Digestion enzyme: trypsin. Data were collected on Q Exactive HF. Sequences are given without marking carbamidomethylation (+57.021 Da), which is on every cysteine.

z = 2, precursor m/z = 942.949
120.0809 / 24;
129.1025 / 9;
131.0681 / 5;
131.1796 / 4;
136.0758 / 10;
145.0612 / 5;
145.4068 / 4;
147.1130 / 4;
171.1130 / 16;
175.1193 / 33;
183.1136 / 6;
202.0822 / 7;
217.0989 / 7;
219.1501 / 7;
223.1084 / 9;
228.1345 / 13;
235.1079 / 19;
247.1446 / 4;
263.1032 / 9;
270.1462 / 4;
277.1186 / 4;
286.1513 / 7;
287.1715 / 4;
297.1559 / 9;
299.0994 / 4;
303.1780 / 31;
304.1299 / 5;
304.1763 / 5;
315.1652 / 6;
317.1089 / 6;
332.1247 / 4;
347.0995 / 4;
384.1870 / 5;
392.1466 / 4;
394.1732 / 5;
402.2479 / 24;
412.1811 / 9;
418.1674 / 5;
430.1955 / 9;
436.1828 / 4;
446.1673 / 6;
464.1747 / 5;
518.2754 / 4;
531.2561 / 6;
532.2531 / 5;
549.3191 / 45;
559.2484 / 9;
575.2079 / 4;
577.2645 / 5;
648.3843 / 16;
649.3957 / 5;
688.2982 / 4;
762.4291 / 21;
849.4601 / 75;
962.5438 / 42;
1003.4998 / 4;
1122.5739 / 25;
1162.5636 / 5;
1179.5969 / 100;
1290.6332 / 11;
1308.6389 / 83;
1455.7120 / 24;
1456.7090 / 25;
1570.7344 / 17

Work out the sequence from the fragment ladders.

With m/z 942.949 and charge 2+, the precursor has a neutral mass of 1883.883 Da.

y ions, from the C-terminus, starting at water plus a proton (19.018):
y1 175.1193: +156.1015 = R
y2 303.1780: +128.0587 = Q
y3 402.2479: +99.0699 = V
y4 549.3191: +147.0712 = F
y5 648.3843: +99.0652 = V
y6 762.4291: +114.0448 = N
y7 849.4601: +87.0310 = S
y8 962.5438: +113.0837 = L/I
y9 1122.5739: +160.0301 = C(+57.02)
y10 1179.5969: +57.0230 = G
y11 1308.6389: +129.0420 = E
y12 1455.7120: +147.0731 = F
y13 1570.7344: +115.0224 = possibly D
Mass difference, last y ion to MH+: 314.16 = possibly K + W, or Q + W

Series: b; read from: N-terminus; start: a proton (1.007):
b2 171.1130: +170.1057 = possibly A + V, or G + L/I
b3 228.1345: +57.0215 = G
b4 315.1652: +87.0307 = S
b5 430.1955: +115.0303 = possibly D
b6 577.2645: +147.0690 = F

These singly charged ions give only part of the sequence: (170.1057 Da)GS(115.0303 Da)FEGCLSNVFVQR. Any L could be I.

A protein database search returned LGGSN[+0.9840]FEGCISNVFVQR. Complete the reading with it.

LG weighs 170.106, for the gap of 170.1057.
N[+0.9840] weighs 115.027, for the gap of 115.0303.
The peptide's calculated mass is 1883.884 Da.

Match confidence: 99%
Ion assignments:
m/z 175.1193: y1
m/z 303.1780: y2
m/z 402.2479: y3
m/z 549.3191: y4
m/z 648.3843: y5
m/z 762.4291: y6
m/z 849.4601: y7
m/z 962.5438: y8
m/z 1122.5739: y9
m/z 1179.5969: y10
m/z 1308.6389: y11
m/z 1455.7120: y12
m/z 1570.7344: y13
m/z 171.1130: b2
m/z 228.1345: b3
m/z 315.1652: b4
m/z 430.1955: b5
m/z 577.2645: b6
m/z 286.1513: y2-NH3
m/z 1162.5636: y10-NH3
m/z 1290.6332: y11-H2O
m/z 297.1559: b4-H2O
m/z 412.1811: b5-H2O
m/z 559.2484: b6-H2O
m/z 688.2982: b7-H2O
m/z 287.1715: a4
m/z 145.0612: internal GS
m/z 202.0822: internal SN
m/z 219.1501: internal VF-CO
m/z 235.1079: internal N[+0.9840]F-CO
m/z 247.1446: internal VF
m/z 263.1032: internal N[+0.9840]F
m/z 277.1186: internal FE
m/z 317.1089: internal GGSN[+0.9840]
m/z 392.1466: internal N[+0.9840]FE
m/z 120.0809: imm F
m/z 1456.7090: y12 isotope